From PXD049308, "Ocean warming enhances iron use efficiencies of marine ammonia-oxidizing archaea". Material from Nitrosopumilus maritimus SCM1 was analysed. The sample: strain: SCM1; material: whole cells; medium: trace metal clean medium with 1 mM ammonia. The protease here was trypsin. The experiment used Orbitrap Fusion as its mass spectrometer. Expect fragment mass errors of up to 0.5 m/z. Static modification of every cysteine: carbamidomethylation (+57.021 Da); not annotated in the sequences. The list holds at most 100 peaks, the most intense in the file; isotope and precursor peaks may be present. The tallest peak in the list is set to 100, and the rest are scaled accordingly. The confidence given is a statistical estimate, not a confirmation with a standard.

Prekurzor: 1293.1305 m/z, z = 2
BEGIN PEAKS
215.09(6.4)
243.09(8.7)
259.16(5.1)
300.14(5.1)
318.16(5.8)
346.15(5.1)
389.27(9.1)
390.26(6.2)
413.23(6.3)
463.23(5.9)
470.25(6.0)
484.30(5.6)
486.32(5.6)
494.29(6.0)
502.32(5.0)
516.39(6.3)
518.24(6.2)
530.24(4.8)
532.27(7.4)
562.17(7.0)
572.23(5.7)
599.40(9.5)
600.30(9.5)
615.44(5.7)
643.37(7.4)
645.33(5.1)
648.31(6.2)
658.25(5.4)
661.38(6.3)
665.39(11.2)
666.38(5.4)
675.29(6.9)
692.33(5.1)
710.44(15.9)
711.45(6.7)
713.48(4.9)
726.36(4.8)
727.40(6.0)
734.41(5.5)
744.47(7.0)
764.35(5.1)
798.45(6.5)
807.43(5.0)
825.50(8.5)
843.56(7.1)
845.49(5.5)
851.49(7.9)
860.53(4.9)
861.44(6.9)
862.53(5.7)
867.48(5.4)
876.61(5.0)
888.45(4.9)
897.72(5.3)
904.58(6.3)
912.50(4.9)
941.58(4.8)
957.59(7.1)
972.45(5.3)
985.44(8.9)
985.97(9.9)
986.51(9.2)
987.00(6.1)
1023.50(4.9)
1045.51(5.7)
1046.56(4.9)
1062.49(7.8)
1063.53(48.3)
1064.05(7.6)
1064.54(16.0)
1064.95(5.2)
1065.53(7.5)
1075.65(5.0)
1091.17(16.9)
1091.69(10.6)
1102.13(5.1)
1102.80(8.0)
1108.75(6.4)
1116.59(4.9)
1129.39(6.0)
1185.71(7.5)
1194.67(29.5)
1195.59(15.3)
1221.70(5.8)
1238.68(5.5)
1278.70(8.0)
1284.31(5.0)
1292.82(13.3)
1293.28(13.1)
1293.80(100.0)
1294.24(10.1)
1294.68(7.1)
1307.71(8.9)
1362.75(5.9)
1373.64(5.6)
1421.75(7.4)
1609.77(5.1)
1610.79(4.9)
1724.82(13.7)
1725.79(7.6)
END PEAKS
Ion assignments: 318.16 y_3 +NGK, 389.27 y_4 +A, 518.24 y_5 +E, 665.39 y_6 +F, 764.35 y_7 +V, 851.49 y_8 +S, 1063.53 y_10 +PD, 1194.67 y_11 +M, 1307.71 y_12 +I, 1421.75 y_13 +N, 1609.77 y_15 +ST, 1724.82 y_16 +D, 912.50 y_17++ +V, 243.09 b_2 +EL, 413.23 b_4 +LG, 661.38 b_6 +TF, 861.44 b_8 +TV, 1278.70 b_12, 648.31 y_6-NH3, 643.37 b_6-H2O, 744.47 b_7-H2O, 843.56 b_8-H2O, 486.32 a_5, 734.41 a_7, 1284.31 precursor-H2O++, 666.38 y_6 M+1, 1195.59 y_11 M+1, 1610.79 y_15 M+1, 1725.79 y_16 M+1
Proposed sequence: ELLGTFTVDSTNIMPDSVFEANGK (secure, 99%)
Modified residues: none; Molecular formula: C113H177N27O40S; Monoisotopic mass: 2584.2367 Da; Intensity explained: 32%; Source protein: Uncharacterized protein (Nmar_1672, A9A2P1); Position in protein: 77-100; Protein's organism: Nitrosopumilus maritimus; Observed mass: 2584.246 Da